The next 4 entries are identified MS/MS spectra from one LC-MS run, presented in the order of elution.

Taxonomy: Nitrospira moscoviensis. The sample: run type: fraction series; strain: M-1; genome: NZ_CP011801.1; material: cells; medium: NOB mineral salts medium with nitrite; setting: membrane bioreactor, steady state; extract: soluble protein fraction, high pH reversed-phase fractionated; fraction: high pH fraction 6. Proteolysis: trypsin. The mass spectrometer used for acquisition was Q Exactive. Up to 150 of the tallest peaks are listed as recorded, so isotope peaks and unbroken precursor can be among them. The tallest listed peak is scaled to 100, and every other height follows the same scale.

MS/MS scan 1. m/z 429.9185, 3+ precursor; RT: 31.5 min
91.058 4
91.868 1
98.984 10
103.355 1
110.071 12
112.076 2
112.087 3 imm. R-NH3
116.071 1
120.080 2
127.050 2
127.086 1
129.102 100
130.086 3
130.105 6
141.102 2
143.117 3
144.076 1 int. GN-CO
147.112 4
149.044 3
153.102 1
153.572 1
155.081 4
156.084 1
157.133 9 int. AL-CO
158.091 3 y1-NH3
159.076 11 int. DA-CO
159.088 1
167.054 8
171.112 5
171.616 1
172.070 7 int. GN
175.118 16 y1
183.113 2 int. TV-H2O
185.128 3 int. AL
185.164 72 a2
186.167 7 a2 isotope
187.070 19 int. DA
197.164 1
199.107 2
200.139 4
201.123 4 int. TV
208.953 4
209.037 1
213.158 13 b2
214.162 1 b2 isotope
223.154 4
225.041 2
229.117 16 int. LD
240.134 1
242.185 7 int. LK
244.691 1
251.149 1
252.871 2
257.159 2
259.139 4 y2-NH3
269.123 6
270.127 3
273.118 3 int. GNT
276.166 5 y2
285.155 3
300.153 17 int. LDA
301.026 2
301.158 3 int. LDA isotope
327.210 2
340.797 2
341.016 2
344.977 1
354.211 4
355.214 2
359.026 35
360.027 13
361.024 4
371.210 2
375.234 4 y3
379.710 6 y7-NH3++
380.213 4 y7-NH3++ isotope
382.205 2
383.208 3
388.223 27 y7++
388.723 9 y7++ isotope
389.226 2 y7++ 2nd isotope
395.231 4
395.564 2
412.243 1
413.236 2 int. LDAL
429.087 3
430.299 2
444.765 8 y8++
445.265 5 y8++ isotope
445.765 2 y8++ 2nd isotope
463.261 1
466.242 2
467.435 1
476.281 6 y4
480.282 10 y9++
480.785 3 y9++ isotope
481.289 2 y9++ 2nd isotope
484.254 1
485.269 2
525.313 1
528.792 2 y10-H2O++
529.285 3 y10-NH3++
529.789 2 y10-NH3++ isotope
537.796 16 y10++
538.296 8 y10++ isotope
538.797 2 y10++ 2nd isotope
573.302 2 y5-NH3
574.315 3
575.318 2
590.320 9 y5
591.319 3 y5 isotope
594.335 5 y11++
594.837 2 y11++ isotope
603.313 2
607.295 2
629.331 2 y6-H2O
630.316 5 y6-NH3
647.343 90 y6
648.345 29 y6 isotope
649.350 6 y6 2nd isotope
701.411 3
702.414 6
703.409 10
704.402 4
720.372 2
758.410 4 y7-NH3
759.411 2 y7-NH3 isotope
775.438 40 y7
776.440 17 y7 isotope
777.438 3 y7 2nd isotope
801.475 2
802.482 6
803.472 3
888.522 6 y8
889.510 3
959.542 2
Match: VLDALKGNTVTR as its M+1 isotope (confidence 0.99)
Matched intensity: 61%; Bonds covered: 11 of 11; Neutral mass: 1286.734 Da (M+1 peak)

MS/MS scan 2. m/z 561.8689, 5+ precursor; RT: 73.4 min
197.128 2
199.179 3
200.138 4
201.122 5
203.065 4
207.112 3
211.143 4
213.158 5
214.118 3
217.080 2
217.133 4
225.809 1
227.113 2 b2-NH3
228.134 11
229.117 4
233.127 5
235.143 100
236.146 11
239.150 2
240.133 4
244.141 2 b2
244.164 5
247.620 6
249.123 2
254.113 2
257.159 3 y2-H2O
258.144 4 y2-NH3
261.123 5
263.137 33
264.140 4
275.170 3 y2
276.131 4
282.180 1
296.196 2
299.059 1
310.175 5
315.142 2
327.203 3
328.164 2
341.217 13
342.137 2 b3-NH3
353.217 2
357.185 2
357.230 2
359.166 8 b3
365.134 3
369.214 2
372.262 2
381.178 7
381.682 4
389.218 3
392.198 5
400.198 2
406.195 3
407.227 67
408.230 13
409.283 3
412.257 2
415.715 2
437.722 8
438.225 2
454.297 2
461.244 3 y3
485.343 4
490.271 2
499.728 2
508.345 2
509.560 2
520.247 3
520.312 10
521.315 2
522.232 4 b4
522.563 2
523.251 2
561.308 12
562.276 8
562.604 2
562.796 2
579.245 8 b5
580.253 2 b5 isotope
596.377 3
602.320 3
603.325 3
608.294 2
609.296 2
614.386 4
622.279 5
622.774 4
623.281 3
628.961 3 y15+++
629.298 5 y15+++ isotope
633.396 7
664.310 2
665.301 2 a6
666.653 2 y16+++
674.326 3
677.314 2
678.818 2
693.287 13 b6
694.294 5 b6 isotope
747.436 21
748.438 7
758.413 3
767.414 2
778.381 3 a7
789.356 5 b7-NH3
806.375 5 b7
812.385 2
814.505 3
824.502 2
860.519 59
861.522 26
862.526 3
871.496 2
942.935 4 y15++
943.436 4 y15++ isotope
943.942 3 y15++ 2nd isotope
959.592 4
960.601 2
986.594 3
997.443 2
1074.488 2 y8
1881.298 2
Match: SRDYGNLIDTFRPGHADYTYWQK as its M+2 isotope (confidence 0.90)
Matched intensity: 13%; Bonds covered: 10 of 22; Neutral mass: 2804.308 Da (M+2 peak)

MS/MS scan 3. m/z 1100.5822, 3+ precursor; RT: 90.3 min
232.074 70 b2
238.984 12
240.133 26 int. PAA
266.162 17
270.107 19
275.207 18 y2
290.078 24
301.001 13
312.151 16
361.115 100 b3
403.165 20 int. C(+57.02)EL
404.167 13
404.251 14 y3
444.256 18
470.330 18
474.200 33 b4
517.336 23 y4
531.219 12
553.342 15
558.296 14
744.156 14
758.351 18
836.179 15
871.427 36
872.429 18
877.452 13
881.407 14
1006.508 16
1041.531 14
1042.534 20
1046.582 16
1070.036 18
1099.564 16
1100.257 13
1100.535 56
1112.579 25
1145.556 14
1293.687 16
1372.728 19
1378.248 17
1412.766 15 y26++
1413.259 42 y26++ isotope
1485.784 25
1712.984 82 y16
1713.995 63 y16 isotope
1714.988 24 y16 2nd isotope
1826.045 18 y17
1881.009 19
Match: AC(+57.02)ELAGIYVDDHKLPAATTQSELLALIEKK as its M+2 isotope (confidence 0.90)
Matched intensity: 47%; Bonds covered: 8 of 29; Neutral mass: 3298.725 Da (M+2 peak)

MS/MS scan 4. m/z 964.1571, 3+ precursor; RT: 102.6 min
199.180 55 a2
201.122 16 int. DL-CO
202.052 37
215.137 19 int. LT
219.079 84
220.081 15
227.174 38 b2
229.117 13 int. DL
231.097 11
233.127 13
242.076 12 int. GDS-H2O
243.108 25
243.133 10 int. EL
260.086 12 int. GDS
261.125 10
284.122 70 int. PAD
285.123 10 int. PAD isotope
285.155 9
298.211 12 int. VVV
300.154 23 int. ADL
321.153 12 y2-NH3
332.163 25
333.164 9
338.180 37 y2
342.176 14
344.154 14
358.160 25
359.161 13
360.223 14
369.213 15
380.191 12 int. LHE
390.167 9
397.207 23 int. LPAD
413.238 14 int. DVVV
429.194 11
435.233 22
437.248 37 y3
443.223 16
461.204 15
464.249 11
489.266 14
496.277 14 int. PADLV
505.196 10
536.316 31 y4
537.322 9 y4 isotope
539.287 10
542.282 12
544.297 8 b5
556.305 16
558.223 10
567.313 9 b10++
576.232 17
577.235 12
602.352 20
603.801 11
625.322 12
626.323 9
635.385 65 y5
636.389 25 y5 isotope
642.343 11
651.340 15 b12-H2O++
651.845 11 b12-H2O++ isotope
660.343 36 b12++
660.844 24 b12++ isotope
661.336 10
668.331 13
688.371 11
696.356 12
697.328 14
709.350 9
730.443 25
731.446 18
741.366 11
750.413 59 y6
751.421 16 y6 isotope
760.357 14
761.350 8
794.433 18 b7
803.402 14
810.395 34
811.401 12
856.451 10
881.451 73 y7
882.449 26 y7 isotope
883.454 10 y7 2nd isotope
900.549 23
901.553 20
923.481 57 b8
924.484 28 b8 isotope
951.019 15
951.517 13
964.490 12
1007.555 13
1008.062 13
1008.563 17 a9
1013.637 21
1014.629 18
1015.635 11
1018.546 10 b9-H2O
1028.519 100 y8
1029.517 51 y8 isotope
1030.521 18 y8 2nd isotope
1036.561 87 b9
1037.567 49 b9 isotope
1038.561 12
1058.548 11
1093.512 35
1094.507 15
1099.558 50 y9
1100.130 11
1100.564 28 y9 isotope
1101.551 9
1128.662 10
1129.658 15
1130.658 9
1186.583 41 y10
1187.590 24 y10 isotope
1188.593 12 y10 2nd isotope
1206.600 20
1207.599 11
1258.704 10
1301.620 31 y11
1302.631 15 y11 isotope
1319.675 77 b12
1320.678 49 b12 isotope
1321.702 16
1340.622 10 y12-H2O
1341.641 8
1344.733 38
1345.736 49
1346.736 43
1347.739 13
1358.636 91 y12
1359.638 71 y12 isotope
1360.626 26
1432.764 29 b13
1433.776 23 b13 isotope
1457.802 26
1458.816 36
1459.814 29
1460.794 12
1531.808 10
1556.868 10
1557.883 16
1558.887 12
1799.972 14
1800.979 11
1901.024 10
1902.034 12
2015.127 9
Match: ILTTDLHELPADLVGDSAFMDVVVYR as its M+1 isotope (confidence 0.99)
Matched intensity: 55%; Bonds covered: 19 of 25; Neutral mass: 2889.449 Da (M+1 peak)